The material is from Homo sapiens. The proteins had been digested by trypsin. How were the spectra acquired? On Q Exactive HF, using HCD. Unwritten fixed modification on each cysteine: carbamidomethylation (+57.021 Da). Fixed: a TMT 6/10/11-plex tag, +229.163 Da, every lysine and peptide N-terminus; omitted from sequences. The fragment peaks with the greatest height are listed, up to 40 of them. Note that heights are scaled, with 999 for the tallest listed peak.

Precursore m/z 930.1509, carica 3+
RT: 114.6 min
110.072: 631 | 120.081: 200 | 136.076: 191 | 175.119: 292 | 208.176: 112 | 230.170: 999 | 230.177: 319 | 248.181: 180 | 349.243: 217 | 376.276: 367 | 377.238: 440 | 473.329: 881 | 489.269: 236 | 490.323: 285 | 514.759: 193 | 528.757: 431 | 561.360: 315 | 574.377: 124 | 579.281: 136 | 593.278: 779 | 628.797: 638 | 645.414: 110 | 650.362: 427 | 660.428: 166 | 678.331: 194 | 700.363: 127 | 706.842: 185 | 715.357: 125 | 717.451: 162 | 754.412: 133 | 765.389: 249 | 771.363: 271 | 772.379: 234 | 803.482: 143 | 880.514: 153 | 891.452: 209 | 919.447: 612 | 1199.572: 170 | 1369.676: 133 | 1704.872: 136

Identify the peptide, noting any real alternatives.
- NGANEGFHEAVGEIMSLSAATPK 0.99

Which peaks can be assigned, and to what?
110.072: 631 H immonium | 120.081: 200 F immonium | 136.076: 191 none | 175.119: 292 none | 208.176: 112 none | 230.170: 999 cleaved tag | 230.177: 319 none | 248.181: 180 none | 349.243: 217 none | 376.276: 367 y1+ | 377.238: 440 none | 473.329: 881 y2+ | 489.269: 236 none | 490.323: 285 none | 514.759: 193 none | 528.757: 431 b8++ | 561.360: 315 none | 574.377: 124 y3+ | 579.281: 136 none | 593.278: 779 b9++ | 628.797: 638 b10++ | 645.414: 110 y4+ | 650.362: 427 none | 660.428: 166 none | 678.331: 194 b11++ | 700.363: 127 none | 706.842: 185 b12++ | 715.357: 125 b5+ | 717.451: 162 none | 754.412: 133 none | 765.389: 249 none | 771.363: 271 b13++ | 772.379: 234 b6+ | 803.482: 143 y6+ | 880.514: 153 none | 891.452: 209 a7+ | 919.447: 612 b7+ | 1199.572: 170 none | 1369.676: 133 none | 1704.872: 136 none
Further peaks fit a co-eluting peptide: FIAVGYVDDTQFVR [z=2] - y1+ at 175.12, b2+ at 490.32, b3+ at 561.36, y5+ at 650.36, b4+ at 660.43, b5+ at 717.45, y6+ at 765.39, b6+ at 880.51, y10+ at 1199.57, y12+ at 1369.68